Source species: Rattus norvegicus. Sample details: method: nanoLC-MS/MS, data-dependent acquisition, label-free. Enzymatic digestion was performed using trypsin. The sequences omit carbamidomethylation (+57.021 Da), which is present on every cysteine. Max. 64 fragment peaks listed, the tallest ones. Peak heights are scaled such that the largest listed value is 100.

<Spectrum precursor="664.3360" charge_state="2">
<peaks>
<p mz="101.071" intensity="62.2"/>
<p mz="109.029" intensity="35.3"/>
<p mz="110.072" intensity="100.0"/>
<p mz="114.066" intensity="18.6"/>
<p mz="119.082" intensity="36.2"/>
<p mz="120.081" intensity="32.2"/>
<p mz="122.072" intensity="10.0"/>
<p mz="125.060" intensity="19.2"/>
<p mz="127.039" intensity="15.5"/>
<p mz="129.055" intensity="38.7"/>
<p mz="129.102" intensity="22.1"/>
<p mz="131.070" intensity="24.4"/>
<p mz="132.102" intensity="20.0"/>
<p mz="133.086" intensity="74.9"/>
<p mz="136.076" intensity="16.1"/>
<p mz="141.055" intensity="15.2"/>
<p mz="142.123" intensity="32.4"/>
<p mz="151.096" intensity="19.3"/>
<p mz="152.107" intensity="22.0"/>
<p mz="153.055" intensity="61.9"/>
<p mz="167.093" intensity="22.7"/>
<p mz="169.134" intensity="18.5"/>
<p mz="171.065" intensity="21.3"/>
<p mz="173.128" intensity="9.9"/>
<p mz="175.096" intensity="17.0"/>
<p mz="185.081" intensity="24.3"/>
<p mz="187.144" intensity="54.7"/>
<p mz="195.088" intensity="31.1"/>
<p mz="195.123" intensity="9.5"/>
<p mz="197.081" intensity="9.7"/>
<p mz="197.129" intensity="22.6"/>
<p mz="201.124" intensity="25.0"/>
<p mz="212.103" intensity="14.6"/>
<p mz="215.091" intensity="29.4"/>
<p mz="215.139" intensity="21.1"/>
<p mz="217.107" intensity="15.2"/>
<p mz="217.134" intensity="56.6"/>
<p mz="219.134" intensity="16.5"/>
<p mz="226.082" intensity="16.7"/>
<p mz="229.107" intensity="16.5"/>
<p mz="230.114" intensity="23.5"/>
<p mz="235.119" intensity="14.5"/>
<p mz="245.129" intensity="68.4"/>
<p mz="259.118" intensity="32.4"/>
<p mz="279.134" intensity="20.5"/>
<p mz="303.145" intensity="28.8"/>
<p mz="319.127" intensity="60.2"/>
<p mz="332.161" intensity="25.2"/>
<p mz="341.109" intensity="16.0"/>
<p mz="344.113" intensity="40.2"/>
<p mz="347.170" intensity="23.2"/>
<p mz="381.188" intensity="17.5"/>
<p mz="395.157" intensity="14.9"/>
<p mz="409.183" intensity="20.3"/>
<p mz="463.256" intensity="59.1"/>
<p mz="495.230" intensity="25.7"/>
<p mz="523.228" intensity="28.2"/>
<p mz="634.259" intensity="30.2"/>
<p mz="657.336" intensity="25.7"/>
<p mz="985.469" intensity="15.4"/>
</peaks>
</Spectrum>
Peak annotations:
ion	m/z
imm. Q	101.071
imm. H	110.072
imm. F	120.081
y1	132.102
a2	187.144
b2-H2O	197.129
y2-H2O	201.124
b2	215.139
y2	219.134
PFS internal	332.161
DVGH internal	409.183
y4	463.256
y6	657.336
y9	985.469
Suggested sequence: LTQNDVGHPFSL - 90%
Formula: C59H90N16O19
Calculated monoisotopic mass: 1326.6568 Da
Error: +0.5 ppm
Matched intensity: 29%
Backbone bonds with an ion: 6 of 11
Protein match: Pro-epidermal growth factor (Egf, P07522)
Residues: 681-692
Protein's organism: Rattus norvegicus
Cleavage: one end was not made by the enzyme